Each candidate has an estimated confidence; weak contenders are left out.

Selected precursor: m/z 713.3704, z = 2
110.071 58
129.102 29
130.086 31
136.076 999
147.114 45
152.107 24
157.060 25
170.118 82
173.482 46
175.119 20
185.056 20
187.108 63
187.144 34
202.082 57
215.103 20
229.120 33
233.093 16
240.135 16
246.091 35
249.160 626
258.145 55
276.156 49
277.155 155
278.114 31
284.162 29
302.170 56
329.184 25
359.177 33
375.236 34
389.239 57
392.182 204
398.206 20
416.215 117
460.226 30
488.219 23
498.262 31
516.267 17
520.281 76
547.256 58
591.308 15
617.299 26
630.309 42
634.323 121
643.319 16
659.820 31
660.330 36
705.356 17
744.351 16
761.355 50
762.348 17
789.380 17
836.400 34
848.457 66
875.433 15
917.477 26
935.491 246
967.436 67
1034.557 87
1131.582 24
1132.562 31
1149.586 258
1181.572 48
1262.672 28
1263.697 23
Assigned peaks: 129.102 = y1-H2O+; 130.086 = y1-NH3+; 136.076 = imm Y; 147.114 = y1+; 187.108 = internal VS; 215.103 = internal DV; 229.120 = internal LD; 246.091 = internal NM; 249.160 = a2+; 258.145 = y2-H2O+; 276.156 = y2+; 277.155 = b2+; 284.162 = internal SK[hydroxyisobutyryl]-H2O; 302.170 = internal SK[hydroxyisobutyryl]; 329.184 = internal K[hydroxyisobutyryl]N; 359.177 = internal NML; 389.239 = y3+; 392.182 = b3+; 416.215 = y6-NH3++; 460.226 = internal K[hydroxyisobutyryl]NM; 488.219 = internal NMLE; 516.267 = internal DVSK[hydroxyisobutyryl]; 520.281 = y4+; 547.256 = internal SK[hydroxyisobutyryl]NM; 617.299 = y5-NH3+; 634.323 = y5+; 848.457 = y6+; 917.477 = y7-H2O+; 935.491 = y7+; 1034.557 = y8+; 1131.582 = y9-H2O+; 1149.586 = y9+; 1262.672 = y10+
Potential peptides: {"YLDVSK[hydroxyisobutyryl]NMLEK": "fairly confident"}
Modified residues: hydroxyisobutyrylation on K6
Elemental formula: C63H104N14O21S
Theoretical neutral mass: 1424.7221 Da
Mass error: +2.9 ppm
Share of listed intensity explained: 79%
Bond coverage: 10 of 10
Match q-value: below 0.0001
Neutral mass: 1424.726 Da
Residues the ladder does not order: none

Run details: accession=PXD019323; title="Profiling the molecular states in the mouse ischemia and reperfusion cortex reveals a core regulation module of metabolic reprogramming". Sample: Mus musculus. Enzyme used for proteolysis: trypsin. MS instrument: Q Exactive Plus | fragmentation: HCD.